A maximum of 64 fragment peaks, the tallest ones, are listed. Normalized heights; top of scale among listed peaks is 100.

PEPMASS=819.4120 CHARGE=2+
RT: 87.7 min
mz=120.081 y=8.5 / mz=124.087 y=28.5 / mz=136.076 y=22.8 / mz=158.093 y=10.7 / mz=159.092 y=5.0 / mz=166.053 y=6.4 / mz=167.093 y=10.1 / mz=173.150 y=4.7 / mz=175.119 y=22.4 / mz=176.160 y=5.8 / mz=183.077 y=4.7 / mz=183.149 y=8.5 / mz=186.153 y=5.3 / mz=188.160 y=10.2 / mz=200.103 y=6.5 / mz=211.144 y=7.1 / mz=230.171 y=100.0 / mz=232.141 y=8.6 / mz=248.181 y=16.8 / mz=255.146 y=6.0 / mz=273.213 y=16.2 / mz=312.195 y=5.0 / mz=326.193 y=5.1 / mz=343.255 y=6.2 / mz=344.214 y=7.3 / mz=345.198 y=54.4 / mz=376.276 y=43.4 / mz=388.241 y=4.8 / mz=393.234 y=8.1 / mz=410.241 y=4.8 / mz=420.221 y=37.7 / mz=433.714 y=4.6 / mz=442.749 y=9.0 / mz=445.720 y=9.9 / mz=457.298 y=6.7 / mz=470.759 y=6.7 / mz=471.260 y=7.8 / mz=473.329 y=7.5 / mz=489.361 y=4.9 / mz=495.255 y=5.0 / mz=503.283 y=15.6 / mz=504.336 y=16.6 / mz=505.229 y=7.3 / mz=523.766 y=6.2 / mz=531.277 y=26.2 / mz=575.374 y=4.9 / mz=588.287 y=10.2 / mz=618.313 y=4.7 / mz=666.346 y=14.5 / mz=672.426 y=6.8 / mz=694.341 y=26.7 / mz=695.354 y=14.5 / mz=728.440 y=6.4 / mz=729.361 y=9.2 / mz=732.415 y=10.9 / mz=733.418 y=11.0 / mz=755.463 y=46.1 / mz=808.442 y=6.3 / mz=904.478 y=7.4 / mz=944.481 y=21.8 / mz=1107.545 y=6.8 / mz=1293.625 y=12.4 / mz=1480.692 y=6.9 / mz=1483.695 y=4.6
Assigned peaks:
y(1)+ +R	175.119
y(4)+ +TGS	420.221
y(9)+	944.481
y(10)+ +Y	1107.545
y(11)+ +W	1293.625
b(1)+ +(tmt)-D	345.198
b(2)+ +W	531.277
b(3)+ +Y	694.341
b(5)+ +PL	904.478
y(1)-NH3+	158.093
a(2)+	503.283
a(3)+	666.346
int(PLAQ)	410.241
Imm-Y	136.076
Imm-W	159.092
whole tag	230.171
Putative IDs:
1) (tmt)-DWYPLAQDTGSR (99%)
Modifications: a TMT 6/10/11-plex tag on the N-terminus | Matched intensity: 45% | Bond coverage: 6 of 11 | Protein: Disco-interacting protein 2 homolog A (Dip2a, Q8BWT5) | Species: Mus musculus

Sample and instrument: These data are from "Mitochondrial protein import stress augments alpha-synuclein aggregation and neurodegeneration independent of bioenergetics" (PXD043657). Sample source (organism): Mus musculus. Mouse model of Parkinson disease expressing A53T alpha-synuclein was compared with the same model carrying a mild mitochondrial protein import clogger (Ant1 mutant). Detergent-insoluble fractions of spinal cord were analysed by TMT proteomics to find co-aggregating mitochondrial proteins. Conditions of this sample: material: spinal cord, Triton X-100 insoluble fraction; extract: 0.5% Triton X-100 insoluble fraction. Cleaved with trypsin. The peptides were measured on Orbitrap Fusion Lumos.